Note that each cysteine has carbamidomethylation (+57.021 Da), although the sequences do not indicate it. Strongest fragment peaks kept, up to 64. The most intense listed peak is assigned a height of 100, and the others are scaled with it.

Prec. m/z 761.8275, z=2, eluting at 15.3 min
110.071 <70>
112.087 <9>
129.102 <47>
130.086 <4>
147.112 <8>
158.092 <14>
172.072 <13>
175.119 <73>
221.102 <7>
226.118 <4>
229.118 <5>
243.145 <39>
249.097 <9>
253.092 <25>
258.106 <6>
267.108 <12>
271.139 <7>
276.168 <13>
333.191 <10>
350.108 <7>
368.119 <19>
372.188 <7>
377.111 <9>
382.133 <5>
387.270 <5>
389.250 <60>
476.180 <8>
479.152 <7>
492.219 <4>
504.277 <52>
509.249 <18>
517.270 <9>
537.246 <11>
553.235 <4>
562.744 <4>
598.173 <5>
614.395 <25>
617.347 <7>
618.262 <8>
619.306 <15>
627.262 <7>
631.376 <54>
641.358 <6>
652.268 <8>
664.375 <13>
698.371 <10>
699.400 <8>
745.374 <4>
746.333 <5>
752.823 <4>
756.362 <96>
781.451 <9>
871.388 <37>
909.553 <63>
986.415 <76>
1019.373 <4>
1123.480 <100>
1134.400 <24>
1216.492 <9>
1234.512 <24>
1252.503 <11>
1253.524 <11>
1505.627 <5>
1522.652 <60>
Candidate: GGGVEHDDHDDITR
How sure: 0.99
Theoretical neutral mass: 1521.6444 Da
Bond coverage: 11 of 13
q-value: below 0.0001
Species: Schistosoma mansoni
Matched peaks: 1123.480 is y9, 756.362 is y6, 986.415 is y8, 175.119 is y1, 110.071 is imm H, 389.250 is y3, 1522.652 is p, 504.277 is y4, 243.145 is a4, 871.388 is y7, 253.092 is internal HD, 1234.512 is y10-H2O, 1134.400 is b11, 368.119 is internal HDD, 509.249 is a6, 619.306 is y5, 158.092 is y1-NH3, 276.168 is y2, 172.072 is b3, 267.108 is internal EH, 1252.503 is y10, 537.246 is b6, 249.097 is internal EH-H2O, 112.087 is imm R-NH3, 652.268 is b7, 271.139 is b4, 229.118 is internal VE, 382.133 is internal EHD, 1019.373 is b10, 553.235 is y9-H2O 2+, 752.823 is p-H2O 2+

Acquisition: The biological material was derived from Schistosoma mansoni. Conditions of this sample: material: male head; time: adult, 45 days after mouse infection; sex: male. Cleaved with trypsin.